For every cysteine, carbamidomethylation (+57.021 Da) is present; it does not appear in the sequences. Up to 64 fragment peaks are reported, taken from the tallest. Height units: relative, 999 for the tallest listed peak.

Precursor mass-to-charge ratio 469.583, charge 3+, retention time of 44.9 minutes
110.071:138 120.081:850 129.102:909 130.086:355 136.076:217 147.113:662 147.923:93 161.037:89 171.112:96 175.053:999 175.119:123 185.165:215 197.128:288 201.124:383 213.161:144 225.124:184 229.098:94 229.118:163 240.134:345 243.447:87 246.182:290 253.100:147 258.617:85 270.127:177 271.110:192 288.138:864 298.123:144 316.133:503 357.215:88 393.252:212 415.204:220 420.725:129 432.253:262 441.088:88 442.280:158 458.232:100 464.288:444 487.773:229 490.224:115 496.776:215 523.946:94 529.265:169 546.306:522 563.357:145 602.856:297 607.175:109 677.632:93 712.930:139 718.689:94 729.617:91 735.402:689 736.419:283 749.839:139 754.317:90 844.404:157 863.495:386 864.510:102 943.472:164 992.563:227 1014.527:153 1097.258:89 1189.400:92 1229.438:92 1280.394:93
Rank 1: [Acetyl]-CLVEKGDVAFVK
Posterior probability: 99%
Formula: C63H103N15O19S; Protein: Serotransferrin (TF, P02787); Precursor neutral mass: 1405.727 Da; Residues the ladder does not order: G6-D7
Ions assigned:
120.081  imm F
129.102  y1-18
130.086  y1-17
147.113  y1
171.112  int. VA
175.053  a1
185.165  int. LV-28
197.128  y3^2
201.124  int. VE-28
213.161  int. LV
229.118  int. VE
246.182  y2
288.138  a2
298.123  b2-18
316.133  b2
357.215  int. VEK
393.252  y3
415.204  b3
432.253  y8^2
464.288  y4
487.773  y9-18^2
496.776  y9^2
546.306  y10^2
563.357  y5
602.856  y11^2
735.402  y7
863.495  y8
943.472  b8

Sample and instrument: Taxon: Homo sapiens. Peptides were produced with trypsin as the protease. Fragmentation was done with HCD.